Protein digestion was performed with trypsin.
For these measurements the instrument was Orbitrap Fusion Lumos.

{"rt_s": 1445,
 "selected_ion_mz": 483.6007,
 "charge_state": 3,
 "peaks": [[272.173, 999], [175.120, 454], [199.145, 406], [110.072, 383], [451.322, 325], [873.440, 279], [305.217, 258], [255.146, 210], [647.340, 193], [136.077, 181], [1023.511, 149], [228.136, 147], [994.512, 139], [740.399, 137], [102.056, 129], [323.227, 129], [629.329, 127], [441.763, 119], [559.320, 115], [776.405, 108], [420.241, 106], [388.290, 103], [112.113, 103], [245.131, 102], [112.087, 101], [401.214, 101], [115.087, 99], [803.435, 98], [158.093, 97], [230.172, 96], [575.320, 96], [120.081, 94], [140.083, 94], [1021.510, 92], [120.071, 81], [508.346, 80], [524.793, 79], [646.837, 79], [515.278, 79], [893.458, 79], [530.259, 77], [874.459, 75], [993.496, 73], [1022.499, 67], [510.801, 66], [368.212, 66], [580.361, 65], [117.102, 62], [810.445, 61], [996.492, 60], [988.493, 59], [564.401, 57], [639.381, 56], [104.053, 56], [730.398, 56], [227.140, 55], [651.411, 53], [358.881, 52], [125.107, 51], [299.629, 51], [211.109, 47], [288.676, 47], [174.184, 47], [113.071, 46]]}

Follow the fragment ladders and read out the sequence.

Precursor at m/z 483.6007 and 3+, hence neutral mass 1447.780 Da.

y series from the C-terminal end, starting value H2O + H+ (19.018):
y1 175.120: +156.102 = R
y2 272.173: +97.053 = P
y3 401.214: +129.041 = E
y4 530.259: +129.045 = E
y5 629.329: +99.070 = V
y6 776.405: +147.076 = F
y7 873.440: +97.035 = P
Step from the final y ion to the whole peptide (MH+): 575.35 = tentatively D + R, after taking off the terminal +304.21, order unknown

Combined: [575.35 Da]PFVEEPR. These steps give only the mass of each gap.

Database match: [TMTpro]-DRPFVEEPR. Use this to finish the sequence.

The gap of 575.35 is [TMTpro]-DR, calculated 575.335.
Its calculated mass is 1447.774 Da, and the precursor gives 1447.780.

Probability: 99%
Fragment assignments: 175.120 = y1; 272.173 = y2; 401.214 = y3; 530.259 = y4; 629.329 = y5; 776.405 = y6; 873.440 = y7; 515.278 = y8++; 420.241 = b1; 288.676 = b2++; 524.793 = b6++; 158.093 = y1-NH3; 255.146 = y2-NH3; 559.320 = b2-NH3; 803.435 = b4-NH3; 102.056 = E immonium; 112.087 = R-NH3 immonium; 120.081 = F immonium; 305.217 = whole tag